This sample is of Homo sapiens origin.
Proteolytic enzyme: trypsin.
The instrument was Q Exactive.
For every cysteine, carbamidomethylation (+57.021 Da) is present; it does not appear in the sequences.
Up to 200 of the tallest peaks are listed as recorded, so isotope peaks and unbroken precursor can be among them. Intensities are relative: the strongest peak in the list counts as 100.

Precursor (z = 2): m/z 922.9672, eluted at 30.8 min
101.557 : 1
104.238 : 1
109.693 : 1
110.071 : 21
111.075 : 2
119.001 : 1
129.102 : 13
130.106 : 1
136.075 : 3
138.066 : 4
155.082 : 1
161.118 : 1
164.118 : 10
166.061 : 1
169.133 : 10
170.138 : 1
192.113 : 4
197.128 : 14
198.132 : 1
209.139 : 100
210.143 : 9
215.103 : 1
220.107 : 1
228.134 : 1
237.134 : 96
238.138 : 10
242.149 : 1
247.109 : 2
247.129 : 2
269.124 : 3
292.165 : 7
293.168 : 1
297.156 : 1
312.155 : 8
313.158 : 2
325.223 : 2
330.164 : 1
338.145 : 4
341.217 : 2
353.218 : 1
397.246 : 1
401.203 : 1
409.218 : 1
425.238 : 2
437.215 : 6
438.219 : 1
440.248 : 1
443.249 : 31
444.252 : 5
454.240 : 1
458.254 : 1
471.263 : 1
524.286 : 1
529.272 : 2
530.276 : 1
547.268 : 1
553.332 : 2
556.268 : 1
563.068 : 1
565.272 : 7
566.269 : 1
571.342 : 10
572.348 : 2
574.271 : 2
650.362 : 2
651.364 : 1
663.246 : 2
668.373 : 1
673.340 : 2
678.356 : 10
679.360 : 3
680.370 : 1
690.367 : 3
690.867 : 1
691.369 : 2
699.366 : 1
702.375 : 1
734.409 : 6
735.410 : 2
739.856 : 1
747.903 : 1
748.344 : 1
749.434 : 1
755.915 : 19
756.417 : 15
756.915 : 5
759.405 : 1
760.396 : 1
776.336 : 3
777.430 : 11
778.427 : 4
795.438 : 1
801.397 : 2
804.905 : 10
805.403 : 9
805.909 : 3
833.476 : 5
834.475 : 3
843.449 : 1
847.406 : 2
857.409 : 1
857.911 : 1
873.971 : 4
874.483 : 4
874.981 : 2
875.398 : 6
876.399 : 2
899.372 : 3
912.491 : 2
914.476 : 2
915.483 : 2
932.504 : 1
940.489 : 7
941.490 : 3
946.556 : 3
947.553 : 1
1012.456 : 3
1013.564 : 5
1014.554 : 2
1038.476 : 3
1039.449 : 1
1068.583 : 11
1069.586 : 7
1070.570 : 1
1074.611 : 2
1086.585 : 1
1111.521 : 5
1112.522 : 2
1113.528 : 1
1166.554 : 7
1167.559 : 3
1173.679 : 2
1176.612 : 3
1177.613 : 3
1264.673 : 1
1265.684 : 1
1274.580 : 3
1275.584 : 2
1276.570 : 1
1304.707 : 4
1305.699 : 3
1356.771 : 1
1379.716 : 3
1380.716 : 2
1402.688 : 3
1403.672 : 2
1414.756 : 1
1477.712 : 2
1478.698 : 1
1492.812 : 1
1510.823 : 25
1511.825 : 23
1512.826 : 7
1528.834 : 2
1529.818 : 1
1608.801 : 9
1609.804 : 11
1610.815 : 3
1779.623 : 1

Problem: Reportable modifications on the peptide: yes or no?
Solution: Yes. To be listed: phosphorylation on S7.

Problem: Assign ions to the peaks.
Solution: 247.129: y2, 443.249: y4, 571.342: y5, 734.409: y6, 833.476: y7, 946.556: y8, 1074.611: y9, 1173.679: y10, 699.366: y12++, 1608.801: y15, 804.905: y15++, 237.134: b2, 899.372: b9, 1012.456: b10, 1111.521: b11, 556.268: b11++, 1274.580: b12, 1402.688: b13, 857.409: b16++, 425.238: y4-H2O, 553.332: y5-H2O, 1379.716: y12-H2O, 650.362: y12-H3PO4++, 1356.771: y13-H3PO4, 1510.823: y15-H3PO4, 755.915: y15-H3PO4++, 574.271: b7-H3PO4, 673.340: b8-H3PO4, 801.397: b9-H3PO4, 401.203: b9-H3PO4++, 914.476: b10-H3PO4, 1013.564: b11-H3PO4, 547.268: b11-H2O++, 1176.612: b12-H3PO4, 1304.707: b13-H3PO4, 209.139: a2, 873.971: prec-H3PO4++, 155.082: int PG, 169.133: int VP-CO, 197.128: int VP, 215.103: int VD, 228.134: int VQ, 242.149: int QI, 269.124: int PGGG, 292.165: int YK, 312.155: int PVD, 325.223: int KPV, 341.217: int VQI, 440.248: int KPVD, 110.071: imm H, 136.075: imm Y, 111.075: imm H isotope, 170.138: int VP-CO isotope, 198.132: int VP isotope, 210.143: a2 isotope, 238.138: b2 isotope, 293.168: int YK isotope, 313.158: int PVD isotope, 444.252: y4 isotope, 572.348: y5 isotope, 735.410: y6 isotope, 756.417: y15-H3PO4++ isotope, 756.915: y15-H3PO4++ 2nd isotope, 805.403: y15++ isotope, 805.909: y15++ 2nd isotope, 834.475: y7 isotope, 857.911: b16++ isotope, 915.483: b10-H3PO4 isotope, 947.553: y8 isotope, 1112.522: b11 isotope, 1113.528: b11 2nd isotope, 1177.613: b12-H3PO4 isotope, 1275.584: b12 isotope, 1305.699: b13-H3PO4 isotope, 1380.716: y12-H2O isotope, 1511.825: y15-H3PO4 isotope, 1512.826: y15-H3PO4 2nd isotope, 1609.804: y15 isotope, 1610.815: y15 2nd isotope

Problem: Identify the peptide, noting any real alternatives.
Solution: HVPGGGS(ph)VQIVYKPVDL [0.99]

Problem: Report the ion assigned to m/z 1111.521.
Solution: The signal at m/z 1111.521 is annotated b11: the first 11 residues (HVPGGGSVQIV), charge 1+.

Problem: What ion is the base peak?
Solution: The peak at m/z 209.139 is a2: the first 2 residues (HV), charge 1+, minus CO.

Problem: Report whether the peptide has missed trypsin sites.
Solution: It has none.